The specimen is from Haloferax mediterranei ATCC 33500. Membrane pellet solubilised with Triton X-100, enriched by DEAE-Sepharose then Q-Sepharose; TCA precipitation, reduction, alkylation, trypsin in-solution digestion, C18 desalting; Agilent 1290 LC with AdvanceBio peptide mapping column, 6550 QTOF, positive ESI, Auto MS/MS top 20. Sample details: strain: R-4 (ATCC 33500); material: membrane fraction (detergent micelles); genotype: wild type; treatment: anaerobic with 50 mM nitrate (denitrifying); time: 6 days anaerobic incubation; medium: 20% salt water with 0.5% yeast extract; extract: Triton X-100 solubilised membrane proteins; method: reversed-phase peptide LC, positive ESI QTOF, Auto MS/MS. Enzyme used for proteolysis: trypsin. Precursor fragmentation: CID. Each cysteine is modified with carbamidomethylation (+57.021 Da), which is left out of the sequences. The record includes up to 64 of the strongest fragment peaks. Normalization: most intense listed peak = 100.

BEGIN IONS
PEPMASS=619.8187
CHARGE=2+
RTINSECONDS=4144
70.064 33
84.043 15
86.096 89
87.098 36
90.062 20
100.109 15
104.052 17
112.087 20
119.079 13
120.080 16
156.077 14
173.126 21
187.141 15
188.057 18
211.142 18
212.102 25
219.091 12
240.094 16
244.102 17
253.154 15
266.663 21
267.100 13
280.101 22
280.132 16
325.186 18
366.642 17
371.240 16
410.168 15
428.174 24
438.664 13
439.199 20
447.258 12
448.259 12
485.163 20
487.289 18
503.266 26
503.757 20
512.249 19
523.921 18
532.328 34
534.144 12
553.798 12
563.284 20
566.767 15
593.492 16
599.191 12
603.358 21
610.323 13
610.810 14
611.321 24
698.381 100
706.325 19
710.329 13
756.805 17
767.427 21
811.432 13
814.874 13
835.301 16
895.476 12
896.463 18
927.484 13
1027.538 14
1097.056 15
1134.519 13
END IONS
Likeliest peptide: no confident match